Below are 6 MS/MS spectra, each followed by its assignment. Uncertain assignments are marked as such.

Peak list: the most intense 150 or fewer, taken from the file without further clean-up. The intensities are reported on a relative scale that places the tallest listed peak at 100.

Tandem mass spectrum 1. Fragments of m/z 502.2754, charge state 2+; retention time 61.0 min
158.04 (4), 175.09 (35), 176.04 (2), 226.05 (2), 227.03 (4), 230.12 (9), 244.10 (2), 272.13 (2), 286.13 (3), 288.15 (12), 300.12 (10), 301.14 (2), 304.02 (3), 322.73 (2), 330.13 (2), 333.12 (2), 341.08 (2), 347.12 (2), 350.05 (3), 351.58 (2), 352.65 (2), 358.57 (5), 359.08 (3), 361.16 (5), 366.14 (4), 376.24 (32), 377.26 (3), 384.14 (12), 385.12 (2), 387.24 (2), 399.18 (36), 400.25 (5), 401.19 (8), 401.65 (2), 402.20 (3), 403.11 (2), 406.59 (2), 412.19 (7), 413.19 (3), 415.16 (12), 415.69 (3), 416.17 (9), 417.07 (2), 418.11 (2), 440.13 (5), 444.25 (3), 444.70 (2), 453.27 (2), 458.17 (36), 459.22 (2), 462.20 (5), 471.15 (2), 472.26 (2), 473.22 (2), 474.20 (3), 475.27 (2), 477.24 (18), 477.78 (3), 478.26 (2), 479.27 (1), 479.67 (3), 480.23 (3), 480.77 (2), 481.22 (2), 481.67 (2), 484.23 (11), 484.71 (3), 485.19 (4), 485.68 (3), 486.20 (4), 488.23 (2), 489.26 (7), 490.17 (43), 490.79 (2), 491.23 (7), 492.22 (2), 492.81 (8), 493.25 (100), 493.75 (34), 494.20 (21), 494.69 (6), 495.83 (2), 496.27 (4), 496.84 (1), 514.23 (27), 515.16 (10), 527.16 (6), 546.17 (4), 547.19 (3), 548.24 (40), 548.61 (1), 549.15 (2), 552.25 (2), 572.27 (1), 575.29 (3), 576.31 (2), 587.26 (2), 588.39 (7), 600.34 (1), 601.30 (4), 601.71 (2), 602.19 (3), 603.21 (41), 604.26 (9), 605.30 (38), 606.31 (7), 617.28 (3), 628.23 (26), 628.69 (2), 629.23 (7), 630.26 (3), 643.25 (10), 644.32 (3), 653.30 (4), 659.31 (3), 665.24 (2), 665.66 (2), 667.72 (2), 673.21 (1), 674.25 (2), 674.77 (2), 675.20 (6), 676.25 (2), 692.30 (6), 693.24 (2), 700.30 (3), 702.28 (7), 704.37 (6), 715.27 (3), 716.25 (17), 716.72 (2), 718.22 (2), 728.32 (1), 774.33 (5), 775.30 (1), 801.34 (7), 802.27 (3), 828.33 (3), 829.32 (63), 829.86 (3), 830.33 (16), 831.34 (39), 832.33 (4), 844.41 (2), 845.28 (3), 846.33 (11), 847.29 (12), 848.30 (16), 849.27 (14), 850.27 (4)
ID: not identified

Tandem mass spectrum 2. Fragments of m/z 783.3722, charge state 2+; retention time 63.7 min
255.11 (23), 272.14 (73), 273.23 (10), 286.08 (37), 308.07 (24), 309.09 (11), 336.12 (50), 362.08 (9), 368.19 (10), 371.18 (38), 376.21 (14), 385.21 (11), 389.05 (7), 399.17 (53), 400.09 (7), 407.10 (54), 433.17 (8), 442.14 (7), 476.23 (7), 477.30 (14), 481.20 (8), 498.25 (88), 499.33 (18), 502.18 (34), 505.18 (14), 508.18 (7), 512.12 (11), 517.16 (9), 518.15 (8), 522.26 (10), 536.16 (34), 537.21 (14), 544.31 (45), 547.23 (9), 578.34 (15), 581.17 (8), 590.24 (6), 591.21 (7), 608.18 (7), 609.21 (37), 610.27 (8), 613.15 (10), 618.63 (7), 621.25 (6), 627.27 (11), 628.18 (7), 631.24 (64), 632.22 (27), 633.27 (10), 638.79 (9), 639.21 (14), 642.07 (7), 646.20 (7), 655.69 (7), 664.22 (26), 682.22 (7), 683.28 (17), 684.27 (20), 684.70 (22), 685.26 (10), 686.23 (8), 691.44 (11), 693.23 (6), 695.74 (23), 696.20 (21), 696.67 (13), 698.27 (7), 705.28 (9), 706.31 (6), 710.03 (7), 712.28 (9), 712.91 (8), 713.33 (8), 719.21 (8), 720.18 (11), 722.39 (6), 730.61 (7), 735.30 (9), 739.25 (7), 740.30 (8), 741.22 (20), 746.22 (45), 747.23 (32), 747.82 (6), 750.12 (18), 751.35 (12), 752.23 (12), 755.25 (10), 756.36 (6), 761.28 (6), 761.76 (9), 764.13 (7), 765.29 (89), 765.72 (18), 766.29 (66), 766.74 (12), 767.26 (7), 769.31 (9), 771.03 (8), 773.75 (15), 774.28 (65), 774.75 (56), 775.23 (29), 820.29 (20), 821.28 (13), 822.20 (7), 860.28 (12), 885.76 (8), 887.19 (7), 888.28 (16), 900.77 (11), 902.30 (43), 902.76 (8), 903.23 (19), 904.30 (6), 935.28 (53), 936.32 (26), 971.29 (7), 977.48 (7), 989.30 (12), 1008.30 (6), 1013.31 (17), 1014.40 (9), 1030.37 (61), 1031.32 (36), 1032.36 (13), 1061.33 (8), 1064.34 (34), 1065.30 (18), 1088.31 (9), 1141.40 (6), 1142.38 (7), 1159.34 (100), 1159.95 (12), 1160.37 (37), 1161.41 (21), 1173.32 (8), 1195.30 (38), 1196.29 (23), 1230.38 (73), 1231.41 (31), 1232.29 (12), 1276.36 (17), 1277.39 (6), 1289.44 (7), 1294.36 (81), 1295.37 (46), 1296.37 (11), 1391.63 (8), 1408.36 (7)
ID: not identified

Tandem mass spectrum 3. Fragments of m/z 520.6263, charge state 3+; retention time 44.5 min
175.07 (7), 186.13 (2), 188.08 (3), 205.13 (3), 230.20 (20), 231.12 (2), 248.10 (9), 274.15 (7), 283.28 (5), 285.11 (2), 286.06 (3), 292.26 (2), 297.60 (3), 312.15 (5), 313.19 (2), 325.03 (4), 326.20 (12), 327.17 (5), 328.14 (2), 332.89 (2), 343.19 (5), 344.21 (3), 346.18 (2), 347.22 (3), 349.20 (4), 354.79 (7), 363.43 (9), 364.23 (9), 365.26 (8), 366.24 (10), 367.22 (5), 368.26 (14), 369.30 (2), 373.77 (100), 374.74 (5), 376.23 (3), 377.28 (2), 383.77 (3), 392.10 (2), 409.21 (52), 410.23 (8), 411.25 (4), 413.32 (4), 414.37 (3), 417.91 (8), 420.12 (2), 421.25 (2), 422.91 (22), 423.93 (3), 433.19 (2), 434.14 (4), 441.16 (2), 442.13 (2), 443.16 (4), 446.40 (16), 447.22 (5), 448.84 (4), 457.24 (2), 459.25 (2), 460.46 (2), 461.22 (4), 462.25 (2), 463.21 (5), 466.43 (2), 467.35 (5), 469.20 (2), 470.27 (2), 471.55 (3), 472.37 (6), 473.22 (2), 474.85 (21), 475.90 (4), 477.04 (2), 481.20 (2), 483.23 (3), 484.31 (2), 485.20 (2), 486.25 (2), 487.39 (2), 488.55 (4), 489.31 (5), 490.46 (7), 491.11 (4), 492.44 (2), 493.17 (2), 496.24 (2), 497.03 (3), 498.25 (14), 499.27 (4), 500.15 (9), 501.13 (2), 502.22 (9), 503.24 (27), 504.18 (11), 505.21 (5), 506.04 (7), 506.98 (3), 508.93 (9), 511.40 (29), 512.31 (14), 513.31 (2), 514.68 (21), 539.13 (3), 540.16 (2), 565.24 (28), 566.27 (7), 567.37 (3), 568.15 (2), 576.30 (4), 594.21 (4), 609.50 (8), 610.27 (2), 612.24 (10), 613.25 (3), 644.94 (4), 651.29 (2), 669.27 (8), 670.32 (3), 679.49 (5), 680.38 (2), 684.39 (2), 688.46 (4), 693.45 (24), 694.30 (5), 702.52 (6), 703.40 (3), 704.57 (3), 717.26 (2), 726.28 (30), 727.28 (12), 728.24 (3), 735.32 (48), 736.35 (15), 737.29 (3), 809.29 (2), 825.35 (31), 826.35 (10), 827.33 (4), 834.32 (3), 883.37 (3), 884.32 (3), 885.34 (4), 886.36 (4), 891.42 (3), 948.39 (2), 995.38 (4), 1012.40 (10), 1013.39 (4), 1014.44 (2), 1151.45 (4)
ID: (tmt)-SGSAHGSGK(tmt)SAR
Assignment confidence: 35%
Lower-ranked matches: something unlisted 65%
Interpreted peaks:
- y1, 175.07
- y7^2, 446.40
- b3, 461.22
- b5, 669.27
- b5 M+1, 670.32
- b11^2, 693.45
- b6, 726.28
- b6 M+1, 727.28
- y7, 891.42

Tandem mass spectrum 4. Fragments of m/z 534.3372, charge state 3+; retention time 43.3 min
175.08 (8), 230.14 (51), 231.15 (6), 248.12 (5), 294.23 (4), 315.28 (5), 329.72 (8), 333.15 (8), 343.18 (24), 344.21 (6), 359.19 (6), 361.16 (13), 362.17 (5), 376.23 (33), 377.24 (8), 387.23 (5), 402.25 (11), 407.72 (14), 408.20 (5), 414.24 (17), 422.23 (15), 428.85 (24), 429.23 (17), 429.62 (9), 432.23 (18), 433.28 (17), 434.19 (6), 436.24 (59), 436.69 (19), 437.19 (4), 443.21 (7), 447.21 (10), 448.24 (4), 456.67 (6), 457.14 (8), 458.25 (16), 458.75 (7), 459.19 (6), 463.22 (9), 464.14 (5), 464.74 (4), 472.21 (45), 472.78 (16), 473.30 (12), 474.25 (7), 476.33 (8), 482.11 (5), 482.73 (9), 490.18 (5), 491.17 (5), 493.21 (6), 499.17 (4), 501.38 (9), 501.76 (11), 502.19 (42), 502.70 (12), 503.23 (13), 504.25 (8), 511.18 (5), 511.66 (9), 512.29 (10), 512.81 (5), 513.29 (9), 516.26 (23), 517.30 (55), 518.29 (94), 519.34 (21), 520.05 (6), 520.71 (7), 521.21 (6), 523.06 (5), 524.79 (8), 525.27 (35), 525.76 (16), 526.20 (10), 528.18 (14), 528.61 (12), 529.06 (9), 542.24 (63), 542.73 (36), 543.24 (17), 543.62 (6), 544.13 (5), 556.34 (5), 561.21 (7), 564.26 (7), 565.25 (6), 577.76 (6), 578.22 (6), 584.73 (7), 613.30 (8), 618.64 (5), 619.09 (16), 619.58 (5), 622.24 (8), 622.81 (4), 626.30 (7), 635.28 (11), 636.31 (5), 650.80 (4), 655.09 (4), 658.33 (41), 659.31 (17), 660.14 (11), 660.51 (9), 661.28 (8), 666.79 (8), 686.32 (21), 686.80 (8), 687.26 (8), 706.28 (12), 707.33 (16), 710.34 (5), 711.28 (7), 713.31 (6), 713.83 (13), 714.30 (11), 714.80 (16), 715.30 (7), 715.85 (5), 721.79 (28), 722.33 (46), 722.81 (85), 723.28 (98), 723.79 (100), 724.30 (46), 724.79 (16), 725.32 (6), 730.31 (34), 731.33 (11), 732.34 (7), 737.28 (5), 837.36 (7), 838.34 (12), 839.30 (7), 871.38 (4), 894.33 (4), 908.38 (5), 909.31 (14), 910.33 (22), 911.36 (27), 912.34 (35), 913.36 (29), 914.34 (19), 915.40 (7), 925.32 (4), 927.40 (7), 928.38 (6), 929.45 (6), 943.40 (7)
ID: (tmt)-K(tmt)VQEPQGK(tmt)
Assignment confidence: 70%
Lower-ranked matches: something unlisted 30%
Interpreted peaks:
- y1, 376.23
- y1 M+1, 377.24
- y6^2, 458.25
- b4^2, 472.21
- precursor-18^3, 528.61
- b7^2, 613.30
- y4, 658.33
- y4 M+1, 659.31

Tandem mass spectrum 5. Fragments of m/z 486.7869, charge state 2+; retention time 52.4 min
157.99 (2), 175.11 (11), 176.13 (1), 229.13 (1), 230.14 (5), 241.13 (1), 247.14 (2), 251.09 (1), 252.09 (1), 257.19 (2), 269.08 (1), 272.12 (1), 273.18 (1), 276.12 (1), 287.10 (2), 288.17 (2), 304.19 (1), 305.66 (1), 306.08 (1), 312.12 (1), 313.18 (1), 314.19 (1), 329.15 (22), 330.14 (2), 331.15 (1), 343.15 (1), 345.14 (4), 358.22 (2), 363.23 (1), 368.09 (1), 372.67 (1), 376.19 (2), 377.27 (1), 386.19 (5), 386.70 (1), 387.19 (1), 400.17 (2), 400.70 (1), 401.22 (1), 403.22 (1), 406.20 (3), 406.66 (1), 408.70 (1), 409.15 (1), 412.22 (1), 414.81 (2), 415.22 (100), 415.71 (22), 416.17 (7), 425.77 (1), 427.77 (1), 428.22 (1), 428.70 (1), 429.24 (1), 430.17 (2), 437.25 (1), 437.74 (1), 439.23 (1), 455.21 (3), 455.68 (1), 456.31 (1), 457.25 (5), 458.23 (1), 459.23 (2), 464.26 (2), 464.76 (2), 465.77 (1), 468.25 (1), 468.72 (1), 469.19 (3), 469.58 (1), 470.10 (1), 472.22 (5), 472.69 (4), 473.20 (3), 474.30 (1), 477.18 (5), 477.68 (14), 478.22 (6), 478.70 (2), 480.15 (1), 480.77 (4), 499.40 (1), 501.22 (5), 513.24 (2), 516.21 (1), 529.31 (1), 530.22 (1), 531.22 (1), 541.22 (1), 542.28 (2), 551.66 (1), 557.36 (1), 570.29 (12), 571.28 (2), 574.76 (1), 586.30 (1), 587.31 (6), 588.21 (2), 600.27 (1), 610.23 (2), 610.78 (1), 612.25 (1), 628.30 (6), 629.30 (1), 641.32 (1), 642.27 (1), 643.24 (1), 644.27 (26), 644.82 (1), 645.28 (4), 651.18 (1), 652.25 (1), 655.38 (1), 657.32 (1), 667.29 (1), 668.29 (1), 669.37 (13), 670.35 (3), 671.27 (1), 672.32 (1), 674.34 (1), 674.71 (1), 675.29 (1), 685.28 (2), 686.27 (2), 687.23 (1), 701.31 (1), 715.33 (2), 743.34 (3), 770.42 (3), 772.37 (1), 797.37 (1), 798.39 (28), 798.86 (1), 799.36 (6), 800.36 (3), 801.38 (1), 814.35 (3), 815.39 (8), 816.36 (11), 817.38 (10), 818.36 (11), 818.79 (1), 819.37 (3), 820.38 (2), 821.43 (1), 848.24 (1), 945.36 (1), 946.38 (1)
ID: unidentified

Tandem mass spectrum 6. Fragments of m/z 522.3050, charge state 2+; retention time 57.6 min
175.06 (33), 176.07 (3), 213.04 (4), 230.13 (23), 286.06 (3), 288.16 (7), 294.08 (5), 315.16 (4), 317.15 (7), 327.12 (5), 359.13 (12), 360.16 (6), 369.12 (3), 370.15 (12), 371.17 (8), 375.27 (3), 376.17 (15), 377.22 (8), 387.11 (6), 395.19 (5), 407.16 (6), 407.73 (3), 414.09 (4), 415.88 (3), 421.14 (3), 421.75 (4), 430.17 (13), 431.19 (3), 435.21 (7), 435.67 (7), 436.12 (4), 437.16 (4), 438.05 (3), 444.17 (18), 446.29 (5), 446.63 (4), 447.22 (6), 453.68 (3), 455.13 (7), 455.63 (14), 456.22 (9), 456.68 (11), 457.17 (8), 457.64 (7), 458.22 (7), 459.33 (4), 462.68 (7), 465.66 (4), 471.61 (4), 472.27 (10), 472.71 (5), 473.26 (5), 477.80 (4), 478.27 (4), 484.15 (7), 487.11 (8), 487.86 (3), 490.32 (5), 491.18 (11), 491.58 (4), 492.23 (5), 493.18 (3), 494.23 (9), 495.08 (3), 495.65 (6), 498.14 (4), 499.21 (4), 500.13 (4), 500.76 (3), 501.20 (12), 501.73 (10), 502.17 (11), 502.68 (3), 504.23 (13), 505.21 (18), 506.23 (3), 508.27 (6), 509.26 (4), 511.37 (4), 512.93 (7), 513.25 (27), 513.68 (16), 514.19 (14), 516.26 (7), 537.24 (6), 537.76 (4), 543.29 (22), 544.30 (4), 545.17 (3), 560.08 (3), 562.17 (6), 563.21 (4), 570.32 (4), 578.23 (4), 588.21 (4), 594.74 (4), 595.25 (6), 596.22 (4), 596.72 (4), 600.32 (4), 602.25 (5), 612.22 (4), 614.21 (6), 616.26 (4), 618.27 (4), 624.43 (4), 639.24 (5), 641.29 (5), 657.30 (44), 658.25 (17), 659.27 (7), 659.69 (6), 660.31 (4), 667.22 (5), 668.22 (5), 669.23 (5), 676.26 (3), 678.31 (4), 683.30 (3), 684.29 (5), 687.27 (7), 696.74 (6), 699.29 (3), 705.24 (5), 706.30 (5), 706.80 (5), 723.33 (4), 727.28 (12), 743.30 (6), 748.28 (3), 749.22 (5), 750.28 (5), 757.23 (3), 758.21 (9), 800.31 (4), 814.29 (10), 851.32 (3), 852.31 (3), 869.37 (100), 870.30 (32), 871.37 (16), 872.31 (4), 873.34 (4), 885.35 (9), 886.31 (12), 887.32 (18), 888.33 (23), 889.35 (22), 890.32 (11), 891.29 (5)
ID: (tmt)-SLINPDR
Assignment confidence: 55%
Lower-ranked matches: something unlisted 45%
Interpreted peaks:
- y1, 175.06
- b1, 317.15
- y3, 387.11
- b2, 430.17
- b2 M+1, 431.19
- y4, 501.20
- precursor-18^2, 513.25
- b3, 543.29
- b3 M+1, 544.30
- y5, 614.21
- b4, 657.30
- b4 M+1, 658.25
- y6, 727.28
- b6, 869.37
- b6 M+1, 870.30

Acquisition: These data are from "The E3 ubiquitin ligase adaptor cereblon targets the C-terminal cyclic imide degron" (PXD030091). The study covers Homo sapiens and Bos taurus. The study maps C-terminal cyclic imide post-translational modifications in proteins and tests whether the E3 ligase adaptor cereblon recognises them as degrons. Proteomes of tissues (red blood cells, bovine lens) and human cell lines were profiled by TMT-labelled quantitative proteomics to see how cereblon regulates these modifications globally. Sample conditions: strain: MM.1S; material: cells. Peptides were generated by digestion with trypsin. Instrument: Orbitrap Fusion Lumos (fragmentation by CID). Fragments were measured at unit resolution, so match them within 0.5 m/z.